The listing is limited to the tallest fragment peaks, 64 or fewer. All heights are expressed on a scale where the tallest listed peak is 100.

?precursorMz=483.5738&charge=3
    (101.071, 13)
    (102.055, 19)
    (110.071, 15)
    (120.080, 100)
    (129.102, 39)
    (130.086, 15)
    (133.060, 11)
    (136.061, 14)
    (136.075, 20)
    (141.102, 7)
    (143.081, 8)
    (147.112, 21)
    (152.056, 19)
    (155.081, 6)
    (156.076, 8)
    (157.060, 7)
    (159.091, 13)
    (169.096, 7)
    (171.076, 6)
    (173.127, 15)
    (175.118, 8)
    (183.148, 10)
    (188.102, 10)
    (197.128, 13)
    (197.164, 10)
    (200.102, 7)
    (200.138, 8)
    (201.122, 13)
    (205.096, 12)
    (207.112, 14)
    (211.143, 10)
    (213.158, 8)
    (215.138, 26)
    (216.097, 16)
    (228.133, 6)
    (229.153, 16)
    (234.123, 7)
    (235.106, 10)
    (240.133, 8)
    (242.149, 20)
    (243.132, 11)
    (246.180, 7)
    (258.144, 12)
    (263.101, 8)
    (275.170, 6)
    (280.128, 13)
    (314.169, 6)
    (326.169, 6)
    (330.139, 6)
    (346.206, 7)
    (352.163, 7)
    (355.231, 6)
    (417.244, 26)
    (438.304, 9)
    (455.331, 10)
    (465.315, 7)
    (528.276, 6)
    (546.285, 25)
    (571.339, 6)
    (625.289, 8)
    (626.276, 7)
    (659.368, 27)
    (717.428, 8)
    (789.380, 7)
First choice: NTNLEAM[Oxidation]LEAAQK, 0.99
Chemical formula: C59H101N17O23S
Calculated mass: 1447.6977 Da
Precursor mass error: +1.3 ppm
Source protein: Major antigen-like (LOC116302485, A0A6P8ILG1)
Measured neutral mass: 1447.700 Da
What each peak is:
- immonium Q, 101.071
- immonium E, 102.055
- y1-H2O, 129.102
- y1-NH3, 130.086
- y1, 147.112
- a2, 188.102
- b2, 216.097
- y2-NH3, 258.144
- y2, 275.170
- int(LEA), 314.169
- b3, 330.139
- y3, 346.206
- y4, 417.244
- y5-H2O, 528.276
- y5, 546.285
- b6-H2O, 625.289
- b6-NH3, 626.276
- y6, 659.368
- y7-NH3, 789.380

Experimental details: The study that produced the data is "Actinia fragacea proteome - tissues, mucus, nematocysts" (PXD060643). Organism: Actinia fragacea. Experimental condition: extract: SDT buffer protein extract, trypsin digest. The sample was digested using trypsin. The instrument was Q Exactive HF.